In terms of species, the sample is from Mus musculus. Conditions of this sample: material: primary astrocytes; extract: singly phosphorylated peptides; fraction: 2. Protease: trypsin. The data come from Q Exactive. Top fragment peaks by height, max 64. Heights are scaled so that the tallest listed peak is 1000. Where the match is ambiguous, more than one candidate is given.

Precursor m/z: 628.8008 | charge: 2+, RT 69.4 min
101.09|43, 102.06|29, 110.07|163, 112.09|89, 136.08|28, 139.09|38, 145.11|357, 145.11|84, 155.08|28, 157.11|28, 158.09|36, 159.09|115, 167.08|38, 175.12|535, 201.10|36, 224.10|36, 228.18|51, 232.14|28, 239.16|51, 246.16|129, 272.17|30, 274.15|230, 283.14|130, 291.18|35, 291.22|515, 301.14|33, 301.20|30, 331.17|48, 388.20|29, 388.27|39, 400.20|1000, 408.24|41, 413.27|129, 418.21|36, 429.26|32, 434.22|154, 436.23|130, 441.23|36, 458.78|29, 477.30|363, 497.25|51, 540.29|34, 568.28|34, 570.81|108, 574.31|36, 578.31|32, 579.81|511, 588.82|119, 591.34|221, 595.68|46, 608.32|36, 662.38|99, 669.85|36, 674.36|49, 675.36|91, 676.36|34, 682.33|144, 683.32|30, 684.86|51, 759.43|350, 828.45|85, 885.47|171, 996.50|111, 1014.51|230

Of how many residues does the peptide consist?
8 residues.

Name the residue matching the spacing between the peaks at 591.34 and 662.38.
The separation is 71.04, consistent with alanine (A) at residue mass 71.04.

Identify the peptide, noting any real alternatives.
[iTRAQ4plex]-EGS[Phospho]PANWK[iTRAQ4plex]
Posterior probability: 0.99
Other candidates: none close

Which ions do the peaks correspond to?
imm. E 102.06, intact tag 145.11, imm. W 159.09, a1 246.16, b1 274.15, int PAN 283.14, y1 291.22, b2 331.17, b3-H3PO4 400.20, y2 477.30, b4-H3PO4 497.25, b5-H3PO4 568.28, y3-NH3 574.31, precursor-H3PO4++ 579.81, y3 591.34, y4 662.38, b6-H3PO4 682.33, y5 759.43, y6-H3PO4 828.45, y7-H3PO4 885.47

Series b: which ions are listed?
b1 and b2.

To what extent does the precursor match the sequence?
Against the calculated m/z of 628.7994, the error is +2.3 ppm.

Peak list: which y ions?
y1, y2, y3, y4 and y5.